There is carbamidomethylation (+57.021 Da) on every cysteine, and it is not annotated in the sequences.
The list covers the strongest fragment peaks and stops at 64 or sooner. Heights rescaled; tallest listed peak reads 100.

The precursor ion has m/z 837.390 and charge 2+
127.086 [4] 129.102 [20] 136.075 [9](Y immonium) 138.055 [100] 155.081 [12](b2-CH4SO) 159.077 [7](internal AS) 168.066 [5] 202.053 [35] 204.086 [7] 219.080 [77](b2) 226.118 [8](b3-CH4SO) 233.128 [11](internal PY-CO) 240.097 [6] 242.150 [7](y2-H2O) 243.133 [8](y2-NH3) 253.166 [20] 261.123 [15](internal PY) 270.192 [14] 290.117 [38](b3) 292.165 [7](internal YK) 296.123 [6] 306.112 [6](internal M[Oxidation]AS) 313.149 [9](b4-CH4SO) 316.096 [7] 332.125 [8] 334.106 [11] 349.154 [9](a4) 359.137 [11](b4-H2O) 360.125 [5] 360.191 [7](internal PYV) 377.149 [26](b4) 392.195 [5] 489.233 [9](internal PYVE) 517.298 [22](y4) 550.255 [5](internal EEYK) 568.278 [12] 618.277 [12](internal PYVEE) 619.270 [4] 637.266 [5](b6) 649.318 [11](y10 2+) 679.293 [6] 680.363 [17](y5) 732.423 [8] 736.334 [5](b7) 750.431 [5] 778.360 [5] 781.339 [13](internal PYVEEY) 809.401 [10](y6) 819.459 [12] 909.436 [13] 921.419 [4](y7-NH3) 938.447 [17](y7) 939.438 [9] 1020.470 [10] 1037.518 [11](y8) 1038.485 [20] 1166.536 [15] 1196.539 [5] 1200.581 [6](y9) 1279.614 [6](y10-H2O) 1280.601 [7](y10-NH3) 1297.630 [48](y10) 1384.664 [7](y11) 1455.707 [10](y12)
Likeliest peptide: AM[Oxidation]ASPYVEEYKEQL
Assignment confidence: 99%
Modifications: oxidation on M2; Chemical formula: C74H112N16O26S; Matched intensity: 57%; Protein: Apolipoprotein A-I (LOC127362115, A0A8P4GDQ8); Neutral mass: 1672.765 Da

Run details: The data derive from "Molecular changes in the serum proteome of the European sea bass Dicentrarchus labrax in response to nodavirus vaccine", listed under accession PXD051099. The analysed material came from Dicentrarchus labrax. Sample details: material: blood serum. Digestion of the proteins employed trypsin. For these measurements the instrument was Orbitrap Exploris 480.